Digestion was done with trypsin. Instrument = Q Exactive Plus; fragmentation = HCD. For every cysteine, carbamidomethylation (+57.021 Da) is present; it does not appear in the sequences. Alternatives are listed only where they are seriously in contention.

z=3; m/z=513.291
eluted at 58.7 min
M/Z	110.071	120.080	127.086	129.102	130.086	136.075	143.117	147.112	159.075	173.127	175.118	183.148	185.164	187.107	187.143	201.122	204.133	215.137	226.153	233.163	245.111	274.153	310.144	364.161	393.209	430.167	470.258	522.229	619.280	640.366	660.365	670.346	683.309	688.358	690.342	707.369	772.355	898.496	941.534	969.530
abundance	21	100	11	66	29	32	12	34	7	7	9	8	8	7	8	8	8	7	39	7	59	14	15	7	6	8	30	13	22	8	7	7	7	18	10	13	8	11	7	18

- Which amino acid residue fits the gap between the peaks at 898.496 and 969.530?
  Observed 71.034, residue mass 71.037, matched to alanine (A).

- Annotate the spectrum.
  187.107: y3++, 245.111: y2, 393.209: b7++, 470.258: y4, 640.366: y6, 660.365: a6, 670.346: b6-H2O, 688.358: b6, 898.496: b8, 941.534: a9, 969.530: b9

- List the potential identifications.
  TTVRETPLAVPKPE
Certainty: very high

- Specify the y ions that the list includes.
  y2, y3, y4 and y6.

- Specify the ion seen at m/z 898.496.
  What appears at m/z 898.496 is b8, namely the first 8 residues (TTVRETPL), charge 1+.

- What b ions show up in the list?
  b6, b7, b8 and b9.